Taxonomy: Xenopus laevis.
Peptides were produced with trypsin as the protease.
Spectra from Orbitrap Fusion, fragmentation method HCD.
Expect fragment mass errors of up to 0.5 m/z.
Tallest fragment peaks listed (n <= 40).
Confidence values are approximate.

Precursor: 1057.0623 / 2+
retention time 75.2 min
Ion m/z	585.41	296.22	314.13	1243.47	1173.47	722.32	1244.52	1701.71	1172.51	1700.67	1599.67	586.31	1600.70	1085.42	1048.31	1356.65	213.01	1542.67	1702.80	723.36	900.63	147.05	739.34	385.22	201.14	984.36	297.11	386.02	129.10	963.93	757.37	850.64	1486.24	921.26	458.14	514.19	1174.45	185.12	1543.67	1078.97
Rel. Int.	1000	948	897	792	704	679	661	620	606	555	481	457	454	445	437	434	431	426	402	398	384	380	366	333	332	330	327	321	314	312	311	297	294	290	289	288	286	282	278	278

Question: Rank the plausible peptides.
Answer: LSLVTGGEIASTFDHPELVK (99%)

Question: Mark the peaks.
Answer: 147.05: y1; 585.41: y5; 722.32: y6; 984.36: y8; 1085.42: y9; 1172.51: y10; 1243.47: y11; 1356.65: y12; 1542.67: y14; 1599.67: y15; 1700.67: y16; 850.64: y16++; 900.63: y17++; 201.14: b2; 314.13: b3; 514.19: b5; 757.37: b8; 129.10: y1-H2O; 739.34: b8-H2O; 385.22: a4; 1048.31: prec-H2O++; 586.31: y5 isotope; 723.36: y6 isotope; 1244.52: y11 isotope; 1543.67: y14 isotope; 1600.70: y15 isotope; 1701.71: y16 isotope

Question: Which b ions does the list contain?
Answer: b2, b3, b5 and b8.

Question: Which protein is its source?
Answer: T-complex protein 1 subunit beta (cct2.S, Q8AVB7), residues 323 to 342.

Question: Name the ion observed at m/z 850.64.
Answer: What appears at m/z 850.64 is y16++, namely the last 16 residues (TGGEIASTFDHPELVK), charge 2+.

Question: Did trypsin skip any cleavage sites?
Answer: Zero.